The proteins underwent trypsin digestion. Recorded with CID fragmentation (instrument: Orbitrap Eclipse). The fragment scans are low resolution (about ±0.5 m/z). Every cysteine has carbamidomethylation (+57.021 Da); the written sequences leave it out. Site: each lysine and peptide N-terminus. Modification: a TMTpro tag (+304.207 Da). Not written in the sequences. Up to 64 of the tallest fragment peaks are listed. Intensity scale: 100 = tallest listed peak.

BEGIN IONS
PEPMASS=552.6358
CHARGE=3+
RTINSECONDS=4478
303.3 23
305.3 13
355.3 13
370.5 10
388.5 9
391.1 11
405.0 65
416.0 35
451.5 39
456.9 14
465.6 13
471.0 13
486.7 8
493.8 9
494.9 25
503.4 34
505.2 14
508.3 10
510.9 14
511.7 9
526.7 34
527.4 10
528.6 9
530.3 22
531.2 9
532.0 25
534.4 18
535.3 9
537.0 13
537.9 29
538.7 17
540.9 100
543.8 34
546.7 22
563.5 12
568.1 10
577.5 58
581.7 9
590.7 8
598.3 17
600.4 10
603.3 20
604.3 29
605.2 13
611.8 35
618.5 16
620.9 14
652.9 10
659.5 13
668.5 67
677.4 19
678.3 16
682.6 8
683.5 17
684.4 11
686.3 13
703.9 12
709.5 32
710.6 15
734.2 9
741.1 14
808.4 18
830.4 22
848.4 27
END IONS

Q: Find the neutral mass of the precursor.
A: Multiplying (m/z − 1.00728) by 3 gives a neutral mass of 1654.886 Da.

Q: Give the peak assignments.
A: 303.3 [y2]; 416.0 [y3]; 503.4 [y4]; 604.3 [y5]; 848.4 [y7]; 505.2 [b2]; 709.5 [b4]; 808.4 [b5]; 526.7 [b7(2+)]; 577.5 [b8(2+)]; 620.9 [b9(2+)]; 677.4 [b10(2+)]; 611.8 [b9-18(2+)]; 668.5 [b10-18(2+)]; 605.2 [y5 M+1]; 710.6 [b4 M+1]

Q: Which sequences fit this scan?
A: TVFGVDETSLQR
Certainty: 0.99

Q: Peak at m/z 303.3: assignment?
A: Assignment for m/z 303.3: y2, i.e. the last 2 residues (QR), charge 1+.

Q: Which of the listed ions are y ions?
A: y2, y3, y4, y5 and y7.